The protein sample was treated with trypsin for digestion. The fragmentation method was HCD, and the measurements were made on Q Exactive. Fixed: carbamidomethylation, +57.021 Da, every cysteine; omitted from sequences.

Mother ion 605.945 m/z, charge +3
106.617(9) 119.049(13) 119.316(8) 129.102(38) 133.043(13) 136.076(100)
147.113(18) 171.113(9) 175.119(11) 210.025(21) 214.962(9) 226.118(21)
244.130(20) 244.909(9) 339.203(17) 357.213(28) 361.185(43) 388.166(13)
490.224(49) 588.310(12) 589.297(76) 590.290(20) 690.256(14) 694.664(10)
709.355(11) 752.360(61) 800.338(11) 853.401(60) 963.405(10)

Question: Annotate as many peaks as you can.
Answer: y1 +R (175.119), y3 +GE (361.185), y4 +E (490.224), y5 +V (589.297), y6 +Y (752.360), y7 +T (853.401), b2 +DK (244.130), b3 +I (357.213), b2-H2O (226.118), b3-H2O (339.203), imm(C(cam)) (133.043), imm(Y) (136.076)

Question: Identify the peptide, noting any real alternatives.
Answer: DKIPADCYTYVEGER (prob. 99%)

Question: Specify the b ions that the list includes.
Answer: b2 and b3.